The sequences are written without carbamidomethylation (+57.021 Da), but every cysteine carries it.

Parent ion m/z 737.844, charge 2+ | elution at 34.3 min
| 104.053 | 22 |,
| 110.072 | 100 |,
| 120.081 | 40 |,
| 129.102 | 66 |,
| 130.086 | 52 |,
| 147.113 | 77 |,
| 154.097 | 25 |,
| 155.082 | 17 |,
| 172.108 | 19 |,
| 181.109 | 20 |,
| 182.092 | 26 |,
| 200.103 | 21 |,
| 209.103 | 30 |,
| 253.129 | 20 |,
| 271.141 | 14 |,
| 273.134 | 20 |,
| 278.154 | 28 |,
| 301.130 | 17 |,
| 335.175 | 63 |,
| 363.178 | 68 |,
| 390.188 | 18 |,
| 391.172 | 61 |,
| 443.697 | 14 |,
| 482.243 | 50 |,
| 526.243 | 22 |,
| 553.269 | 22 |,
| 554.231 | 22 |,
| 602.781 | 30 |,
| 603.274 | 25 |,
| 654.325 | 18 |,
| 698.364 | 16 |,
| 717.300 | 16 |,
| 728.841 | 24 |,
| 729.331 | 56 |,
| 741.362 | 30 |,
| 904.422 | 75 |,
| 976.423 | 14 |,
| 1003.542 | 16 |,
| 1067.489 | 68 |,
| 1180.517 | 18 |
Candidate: QAAHYYSTAFGMK
Match probability: 99%
Competing matches: n/a
PTMs: none; Theoretical neutral mass: 1473.6711 Da; Explained intensity: 83%; Bond coverage: 10 of 12; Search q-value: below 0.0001; Species: Streptomyces peucetius; Precursor neutral mass: 1473.673 Da
Annotation:
| 104.053 | 22 | "Imm-M",
| 110.072 | 100 | "Imm-H",
| 120.081 | 40 | "Imm-F",
| 129.102 | 66 | "y1-H2O",
| 130.086 | 52 | "y1-NH3",
| 147.113 | 77 | "y1",
| 154.097 | 25 | "?",
| 155.082 | 17 | "?",
| 172.108 | 19 | "a2",
| 181.109 | 20 | "AH-CO internal",
| 182.092 | 26 | "b2-H2O",
| 200.103 | 21 | "b2",
| 209.103 | 30 | "AH internal",
| 253.129 | 20 | "b3-H2O",
| 271.141 | 14 | "b3",
| 273.134 | 20 | "HY-CO internal",
| 278.154 | 28 | "y2",
| 301.130 | 17 | "HY internal",
| 335.175 | 63 | "y3",
| 363.178 | 68 | "?",
| 390.188 | 18 | "b4-H2O",
| 391.172 | 61 | "b4-NH3",
| 443.697 | 14 | "?",
| 482.243 | 50 | "y4",
| 526.243 | 22 | "?",
| 553.269 | 22 | "?",
| 554.231 | 22 | "b5-NH3",
| 602.781 | 30 | "y10++",
| 603.274 | 25 | "?",
| 654.325 | 18 | "y6",
| 698.364 | 16 | "?",
| 717.300 | 16 | "b6-NH3",
| 728.841 | 24 | "parent-H2O++",
| 729.331 | 56 | "parent-NH3++",
| 741.362 | 30 | "y7",
| 904.422 | 75 | "y8",
| 976.423 | 14 | "b9-NH3",
| 1003.542 | 16 | "?",
| 1067.489 | 68 | "y9",
| 1180.517 | 18 | "b11-NH3"

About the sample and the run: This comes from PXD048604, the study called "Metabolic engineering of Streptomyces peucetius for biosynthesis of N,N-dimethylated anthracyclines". The sample was sourced from Streptomyces peucetius subsp. caesius. Digestion of the proteins employed trypsin. Spectra were acquired by HCD fragmentation; the instrument was Q Exactive HF.